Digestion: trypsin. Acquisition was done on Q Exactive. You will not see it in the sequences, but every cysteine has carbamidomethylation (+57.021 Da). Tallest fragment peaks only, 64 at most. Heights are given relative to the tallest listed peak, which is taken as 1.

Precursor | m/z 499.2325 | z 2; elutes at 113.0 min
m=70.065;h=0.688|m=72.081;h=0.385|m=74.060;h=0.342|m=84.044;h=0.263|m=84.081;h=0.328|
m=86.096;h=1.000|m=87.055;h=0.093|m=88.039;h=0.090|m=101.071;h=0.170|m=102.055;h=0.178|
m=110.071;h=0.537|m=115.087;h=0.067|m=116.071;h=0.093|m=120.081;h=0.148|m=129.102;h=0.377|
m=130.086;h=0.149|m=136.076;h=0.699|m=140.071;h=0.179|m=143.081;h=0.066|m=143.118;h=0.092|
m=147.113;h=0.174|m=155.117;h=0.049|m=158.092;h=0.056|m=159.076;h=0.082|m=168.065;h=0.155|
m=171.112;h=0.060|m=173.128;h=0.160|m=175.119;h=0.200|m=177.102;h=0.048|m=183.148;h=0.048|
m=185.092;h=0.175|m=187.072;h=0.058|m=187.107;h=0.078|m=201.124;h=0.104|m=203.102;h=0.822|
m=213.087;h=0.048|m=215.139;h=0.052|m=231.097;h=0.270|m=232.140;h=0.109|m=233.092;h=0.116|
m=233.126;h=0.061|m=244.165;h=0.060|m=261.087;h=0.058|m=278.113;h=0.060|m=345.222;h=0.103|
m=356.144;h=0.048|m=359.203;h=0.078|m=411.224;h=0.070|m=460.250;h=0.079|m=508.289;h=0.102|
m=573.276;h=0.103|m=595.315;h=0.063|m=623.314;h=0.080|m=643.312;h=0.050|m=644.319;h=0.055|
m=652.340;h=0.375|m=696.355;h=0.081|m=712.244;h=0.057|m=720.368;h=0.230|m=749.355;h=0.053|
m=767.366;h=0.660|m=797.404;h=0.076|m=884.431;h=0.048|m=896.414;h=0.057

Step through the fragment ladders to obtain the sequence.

The precursor m/z of 499.2325 at charge 2+ translates to a neutral mass of 996.450 Da.

y ladder (C-terminus first), start = water + proton (19.018):
y1 175.119: +156.101 = R
y2 232.140: +57.021 = G
y3 345.222: +113.082 = L/I
y4 508.289: +163.067 = Y
y5 595.315: +87.026 = S
y6 652.340: +57.025 = G
y7 767.366: +115.026 = D
y8 896.414: +129.048 = E
Beyond the last y ion, up to the whole peptide (MH+): 101.04 = T

Record: peptide TEDGSYLGR, matched; mass 996.451 Da, calculated. Telling L from I takes more than these masses.

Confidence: very strong
Peaks accounted for:
86.10,L/I immonium
203.10,a2
136.08,Y immonium
767.37,y7
652.34,y6
74.06,a1
231.10,b2
84.04,E-H2O immonium
175.12,y1
102.06,E immonium
232.14,y2
345.22,y3
508.29,y4
143.12,internal LG-CO
88.04,D immonium
595.32,y5
171.11,internal LG
896.41,y8
158.09,y1-NH3
749.36,y7-H2O
213.09,b2-H2O